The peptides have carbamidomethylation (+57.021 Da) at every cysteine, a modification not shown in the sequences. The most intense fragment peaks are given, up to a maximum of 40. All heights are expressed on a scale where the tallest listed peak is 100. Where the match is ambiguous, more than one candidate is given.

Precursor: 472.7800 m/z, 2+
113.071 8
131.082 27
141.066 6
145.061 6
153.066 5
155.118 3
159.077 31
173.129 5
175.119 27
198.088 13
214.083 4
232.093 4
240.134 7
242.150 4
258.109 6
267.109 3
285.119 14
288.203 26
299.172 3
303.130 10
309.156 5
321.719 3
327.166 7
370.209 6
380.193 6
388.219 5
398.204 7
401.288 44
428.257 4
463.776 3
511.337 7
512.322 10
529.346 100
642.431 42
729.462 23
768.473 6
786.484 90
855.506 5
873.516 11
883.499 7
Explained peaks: 175.119 y1 +R | 288.203 y2 +L | 401.288 y3 +L | 529.346 y4 +Q | 642.431 y5 +I | 321.719 y5++ | 729.462 y6 +S | 786.484 y7 +G | 873.516 y8 +S | 159.077 b2 +AS | 303.130 b4 +GS | 511.337 y4-H2O | 512.322 y4-NH3 | 768.473 y7-H2O | 855.506 y8-H2O | 428.257 y8-H2O++ | 141.066 b2-H2O | 198.088 b3-H2O | 285.119 b4-H2O | 398.204 b5-H2O | 131.082 a2 | 463.776 p-H2O++ | 145.061 int SG | 214.083 int SGS-H2O | 232.093 int SGS | 242.150 int IQ
Suggested sequence: ASGSIQLLR (99%)
PTMs: none; Molecular formula: C40H73N13O13; Calculated monoisotopic mass: 943.5451 Da; Error: +0.4 ppm; Protein match: Diphthine methyltransferase (DPH7, Q9BTV6); Observed mass: 943.545 Da

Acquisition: Sampled organism(s): Homo sapiens. Ion dissociation was performed by HCD.